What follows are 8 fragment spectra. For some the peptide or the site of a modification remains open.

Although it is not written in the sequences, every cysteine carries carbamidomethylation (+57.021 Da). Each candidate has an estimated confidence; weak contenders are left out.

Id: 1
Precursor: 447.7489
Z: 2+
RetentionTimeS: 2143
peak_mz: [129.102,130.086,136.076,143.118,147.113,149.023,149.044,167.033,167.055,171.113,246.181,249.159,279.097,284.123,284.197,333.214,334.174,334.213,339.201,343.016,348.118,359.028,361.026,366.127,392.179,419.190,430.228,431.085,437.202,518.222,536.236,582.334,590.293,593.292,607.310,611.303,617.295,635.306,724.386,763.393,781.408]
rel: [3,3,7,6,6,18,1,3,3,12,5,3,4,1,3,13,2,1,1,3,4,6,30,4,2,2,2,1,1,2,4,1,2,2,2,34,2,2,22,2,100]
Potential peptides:
* IGLYDSVK	0.99
Residues whose order the peaks leave open: Y4-D5
Labelled peaks: 147.113 [y1], 246.181 [y2], 333.214 [y3], 611.303 [y5], 724.386 [y6], 781.408 [y7], 171.113 [b2], 284.197 [b3], 129.102 [y1-H2O], 130.086 [y1-NH3], 430.228 [y4-H2O], 593.292 [y5-H2O], 763.393 [y7-H2O], 143.118 [a2], 279.097 [int YD], 334.174 [int GLY], 348.118 [int YDS-H2O], 366.127 [int YDS], 392.179 [int LYD], 136.076 [imm Y]

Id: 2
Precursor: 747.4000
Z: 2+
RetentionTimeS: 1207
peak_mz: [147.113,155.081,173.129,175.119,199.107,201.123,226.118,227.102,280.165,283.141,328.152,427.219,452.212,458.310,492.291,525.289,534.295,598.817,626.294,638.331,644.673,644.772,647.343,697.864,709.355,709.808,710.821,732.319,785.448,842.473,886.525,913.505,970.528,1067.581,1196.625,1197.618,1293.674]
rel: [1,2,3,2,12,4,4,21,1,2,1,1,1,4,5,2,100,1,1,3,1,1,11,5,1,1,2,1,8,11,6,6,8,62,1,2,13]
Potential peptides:
* VTPEPGAGPTQ[Deamidated]GLLR	0.99
Residues whose order the peaks leave open: P9-Q11, G12-L14
Labelled peaks: 175.119 [y1], 458.310 [y4], 785.448 [y7], 842.473 [y8], 913.505 [y9], 970.528 [y10], 1067.581 [y11], 534.295 [y11²⁺], 1196.625 [y12], 598.817 [y12²⁺], 1293.674 [y13], 647.343 [y13²⁺], 697.864 [y14²⁺], 201.123 [b2], 427.219 [b4], 709.355 [b8], 525.289 [y11-H2O²⁺], 638.331 [y13-H2O²⁺], 280.165 [b3-H2O], 173.129 [a2], 155.081 [int PG], 199.107 [int TP], 226.118 [int PGA], 227.102 [int PE], 283.141 [int PGAG], 328.152 [int TPE], 452.212 [int PEPGA], 1197.618 [y12 M+1]

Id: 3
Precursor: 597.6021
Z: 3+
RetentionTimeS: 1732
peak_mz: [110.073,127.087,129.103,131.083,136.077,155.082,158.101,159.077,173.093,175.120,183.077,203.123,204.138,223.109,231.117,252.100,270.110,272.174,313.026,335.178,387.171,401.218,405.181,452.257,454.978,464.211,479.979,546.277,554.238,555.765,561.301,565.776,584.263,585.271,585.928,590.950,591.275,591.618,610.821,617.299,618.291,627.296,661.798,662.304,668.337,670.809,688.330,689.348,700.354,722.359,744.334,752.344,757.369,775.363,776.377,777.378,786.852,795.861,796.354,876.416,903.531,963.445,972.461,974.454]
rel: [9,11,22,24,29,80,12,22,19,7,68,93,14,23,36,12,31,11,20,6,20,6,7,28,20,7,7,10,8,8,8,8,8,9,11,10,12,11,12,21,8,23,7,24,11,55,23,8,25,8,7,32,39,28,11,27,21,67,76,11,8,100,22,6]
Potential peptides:
* [Acetyl]-SASYSSGHSQGPGPNMGK	0.99
Residues whose order the peaks leave open: S1-A2, S6-H8, S9-Q10, P12-G13, P14-N15, G17-K18
Labelled peaks: 204.138 [y2], 335.178 [y3], 546.277 [y5], 700.354 [y7], 757.369 [y8], 972.461 [y10], 627.296 [y13²⁺], 670.809 [y14²⁺], 752.344 [y15²⁺], 795.861 [y16²⁺], 129.103 [y1-H2O], 618.291 [y13-H2O²⁺], 661.798 [y14-H2O²⁺], 662.304 [y14-NH3²⁺], 786.852 [y16-H2O²⁺], 183.077 [b2-H2O], 270.110 [b3-H2O], 173.093 [a2], 110.073 [imm H], 136.077 [imm Y]

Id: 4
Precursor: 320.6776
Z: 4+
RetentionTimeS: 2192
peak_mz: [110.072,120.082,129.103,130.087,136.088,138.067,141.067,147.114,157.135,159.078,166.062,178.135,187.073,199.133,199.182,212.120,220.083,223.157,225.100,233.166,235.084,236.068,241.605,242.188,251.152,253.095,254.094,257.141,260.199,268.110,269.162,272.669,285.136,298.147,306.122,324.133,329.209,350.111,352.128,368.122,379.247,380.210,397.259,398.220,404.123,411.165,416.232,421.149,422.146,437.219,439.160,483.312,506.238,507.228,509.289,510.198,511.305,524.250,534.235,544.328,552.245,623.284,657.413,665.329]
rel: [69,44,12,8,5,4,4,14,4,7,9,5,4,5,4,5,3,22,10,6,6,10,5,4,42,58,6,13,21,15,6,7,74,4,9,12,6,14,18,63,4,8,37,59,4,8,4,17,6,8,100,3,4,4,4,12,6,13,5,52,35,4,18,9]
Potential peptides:
* ADHDALLFHLK	0.99
Residues whose order the peaks leave open: A1-D2
Labelled peaks: 147.114 [y1], 260.199 [y2], 397.259 [y3], 199.133 [y3²⁺], 544.328 [y4], 272.669 [y4²⁺], 657.413 [y5], 329.209 [y5²⁺], 187.073 [b2], 324.133 [b3], 439.160 [b4], 220.083 [b4²⁺], 510.198 [b5], 623.284 [b6], 129.103 [y1-H2O], 130.087 [y1-NH3], 242.188 [y2-H2O], 379.247 [y3-H2O], 306.122 [b3-H2O], 421.149 [b4-H2O], 159.078 [a2], 411.165 [a4], 223.157 [int HL-CO], 225.100 [int DH-CO], 251.152 [int HL], 253.095 [int DH], 257.141 [int FH-CO], 285.136 [int FH], 368.122 [int DHD], 398.220 [int LFH], 437.219 [int HDAL], 511.305 [int LLFH], 110.072 [imm H], 120.082 [imm F]

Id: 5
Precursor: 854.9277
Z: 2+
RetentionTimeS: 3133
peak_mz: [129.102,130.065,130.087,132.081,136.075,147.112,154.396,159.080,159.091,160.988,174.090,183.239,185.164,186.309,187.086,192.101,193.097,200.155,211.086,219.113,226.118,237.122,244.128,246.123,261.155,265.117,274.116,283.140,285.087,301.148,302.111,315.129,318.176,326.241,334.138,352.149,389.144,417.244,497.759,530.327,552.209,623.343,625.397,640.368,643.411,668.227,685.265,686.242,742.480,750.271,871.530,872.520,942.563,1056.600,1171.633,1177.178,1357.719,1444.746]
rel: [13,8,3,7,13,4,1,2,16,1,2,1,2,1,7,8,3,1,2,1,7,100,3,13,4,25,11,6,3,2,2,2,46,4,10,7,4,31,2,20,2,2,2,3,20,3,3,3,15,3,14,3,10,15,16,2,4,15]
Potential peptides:
* TYSWDNAQ[Deamidated]VLLVGNK	0.50
* TYSWDNAQ[Deamidated]VILVGNK	0.50
Labelled peaks for the leading candidate: 147.112 [y1], 261.155 [y2], 318.176 [y3], 417.244 [y4], 530.327 [y5], 643.411 [y6], 742.480 [y7], 871.530 [y8], 942.563 [y9], 1056.600 [y10], 1171.633 [y11], 1357.719 [y12], 1444.746 [y13], 265.117 [b2], 352.149 [b3], 129.102 [y1-H2O], 130.087 [y1-NH3], 244.128 [y2-NH3], 301.148 [y3-NH3], 334.138 [b3-H2O], 750.271 [b6-NH3], 237.122 [a2], 246.123 [int SW-CO], 274.116 [int SW], 302.111 [int WD], 315.129 [int NAQ[Deamidated]], 326.241 [int VLL], 389.144 [int SWD], 552.209 [int YSWD], 136.075 [imm Y], 159.091 [imm W]

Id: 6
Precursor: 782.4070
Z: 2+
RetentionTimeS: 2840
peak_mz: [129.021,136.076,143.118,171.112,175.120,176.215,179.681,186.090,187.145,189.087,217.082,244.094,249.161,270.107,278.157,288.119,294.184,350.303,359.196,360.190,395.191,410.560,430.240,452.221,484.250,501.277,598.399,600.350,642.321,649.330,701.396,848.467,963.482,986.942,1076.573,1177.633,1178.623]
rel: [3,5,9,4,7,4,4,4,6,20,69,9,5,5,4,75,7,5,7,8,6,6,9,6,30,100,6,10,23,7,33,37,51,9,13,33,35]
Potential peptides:
* SEAVTLN[Deamidated]FTVPTGAR	0.99
Residues whose order the peaks leave open: S1-E2, P11-A14
Labelled peaks: 175.120 [y1], 501.277 [y5], 600.350 [y6], 701.396 [y7], 848.467 [y8], 963.482 [y9], 1076.573 [y10], 1177.633 [y11], 217.082 [b2], 288.119 [b3], 484.250 [y5-NH3], 270.107 [b3-H2O], 189.087 [a2], 143.118 [int AV-CO], 171.112 [int AV]

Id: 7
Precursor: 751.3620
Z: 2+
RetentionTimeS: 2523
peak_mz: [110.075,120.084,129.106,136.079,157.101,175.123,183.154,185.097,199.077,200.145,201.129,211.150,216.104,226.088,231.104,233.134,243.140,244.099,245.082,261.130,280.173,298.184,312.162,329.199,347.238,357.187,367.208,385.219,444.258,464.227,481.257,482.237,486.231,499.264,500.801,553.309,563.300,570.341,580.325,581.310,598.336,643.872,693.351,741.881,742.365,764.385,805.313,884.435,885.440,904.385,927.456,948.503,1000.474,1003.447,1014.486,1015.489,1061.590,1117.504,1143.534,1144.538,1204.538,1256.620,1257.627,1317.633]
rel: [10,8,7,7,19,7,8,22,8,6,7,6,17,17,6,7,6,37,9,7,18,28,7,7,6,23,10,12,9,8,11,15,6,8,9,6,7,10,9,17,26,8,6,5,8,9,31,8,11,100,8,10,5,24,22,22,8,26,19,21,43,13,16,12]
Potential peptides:
* SPLSN[Deamidated]VVCEWGPR	0.90
Residues whose order the peaks leave open: S1-P2, N5-W10, G11-R13
Labelled peaks: 329.199 [y3], 1117.504 [y9], 1204.538 [y10], 1317.633 [y11], 312.162 [y3-NH3], 742.365 [p-H2O²⁺]

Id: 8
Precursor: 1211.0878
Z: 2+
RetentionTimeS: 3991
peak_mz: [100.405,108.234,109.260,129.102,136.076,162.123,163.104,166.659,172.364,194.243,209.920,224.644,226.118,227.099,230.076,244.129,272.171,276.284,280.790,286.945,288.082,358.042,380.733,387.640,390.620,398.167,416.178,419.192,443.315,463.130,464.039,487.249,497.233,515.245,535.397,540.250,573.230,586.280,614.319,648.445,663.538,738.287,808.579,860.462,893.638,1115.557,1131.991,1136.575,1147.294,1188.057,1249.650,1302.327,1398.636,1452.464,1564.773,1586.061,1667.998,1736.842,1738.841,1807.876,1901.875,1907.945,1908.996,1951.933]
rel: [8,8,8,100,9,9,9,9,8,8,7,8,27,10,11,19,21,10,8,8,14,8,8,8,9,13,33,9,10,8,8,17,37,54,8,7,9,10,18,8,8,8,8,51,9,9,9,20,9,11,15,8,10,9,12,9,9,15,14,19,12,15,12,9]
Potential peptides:
* DGDKVVAGDEWLFEGPGTYIPR	0.90
Residues whose order the peaks leave open: D1-D3, G8-D9, E10-W11, F13-E14, G15-I20, P21-R22
Labelled peaks: 272.171 [y2], 860.462 [y8], 1136.575 [y10], 1249.650 [y11], 1564.773 [y13], 1736.842 [y15], 1807.876 [y16], 288.082 [b3], 416.178 [b4], 515.245 [b5], 614.319 [b6], 398.167 [b4-H2O], 497.233 [b5-H2O], 487.249 [a5], 419.192 [int PGTY], 136.076 [imm Y]

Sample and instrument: Sampled organism(s): Homo sapiens. Digestion of the proteins employed trypsin. MS2 fragmentation method: HCD.